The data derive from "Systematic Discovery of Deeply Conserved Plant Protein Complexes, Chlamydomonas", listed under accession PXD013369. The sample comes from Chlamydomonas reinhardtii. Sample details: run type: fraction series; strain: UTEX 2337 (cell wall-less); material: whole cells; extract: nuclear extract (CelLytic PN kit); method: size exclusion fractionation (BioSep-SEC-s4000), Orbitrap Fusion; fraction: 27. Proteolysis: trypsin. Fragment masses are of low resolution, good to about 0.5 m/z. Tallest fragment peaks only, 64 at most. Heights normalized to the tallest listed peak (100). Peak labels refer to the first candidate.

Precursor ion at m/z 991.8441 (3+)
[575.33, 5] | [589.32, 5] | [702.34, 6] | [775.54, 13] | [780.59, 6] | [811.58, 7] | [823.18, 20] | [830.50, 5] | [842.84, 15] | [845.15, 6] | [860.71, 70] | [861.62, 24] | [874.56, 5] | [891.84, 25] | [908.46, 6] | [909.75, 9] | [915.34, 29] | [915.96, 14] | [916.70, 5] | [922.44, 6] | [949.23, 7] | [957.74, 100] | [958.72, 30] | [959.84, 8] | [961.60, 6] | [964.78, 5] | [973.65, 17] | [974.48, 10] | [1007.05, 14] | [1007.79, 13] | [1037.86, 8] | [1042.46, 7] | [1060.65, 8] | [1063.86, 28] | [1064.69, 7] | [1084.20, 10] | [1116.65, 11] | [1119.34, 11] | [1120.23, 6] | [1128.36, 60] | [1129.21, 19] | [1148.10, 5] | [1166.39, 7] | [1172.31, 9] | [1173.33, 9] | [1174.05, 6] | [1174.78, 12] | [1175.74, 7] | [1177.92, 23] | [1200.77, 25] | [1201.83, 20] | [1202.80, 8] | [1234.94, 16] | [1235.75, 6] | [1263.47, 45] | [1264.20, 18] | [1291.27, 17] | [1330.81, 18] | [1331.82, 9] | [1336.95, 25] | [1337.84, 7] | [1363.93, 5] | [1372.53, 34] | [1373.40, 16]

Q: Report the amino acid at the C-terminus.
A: R (arginine).

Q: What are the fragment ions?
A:
y_5: 575.33
b_7-NH3: 702.34
y_7: 775.54
y_14++: 780.59
b_8-H2O: 830.50
y_23+++: 842.84
y_8: 874.56
y_24+++: 891.84
y_25+++: 915.34
y_17++: 957.74
b_9: 961.60
y_18++: 1007.05
b_10: 1060.65
y_19++: 1063.86
y_10: 1116.65
y_20++: 1128.36
y_21++: 1177.92
y_22++: 1234.94
y_23++: 1263.47
y_24++: 1336.95
y_25++: 1372.53

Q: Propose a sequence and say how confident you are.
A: {"VMAFGNVELVPEKGEEKQNVAEMVVAR": 0.99}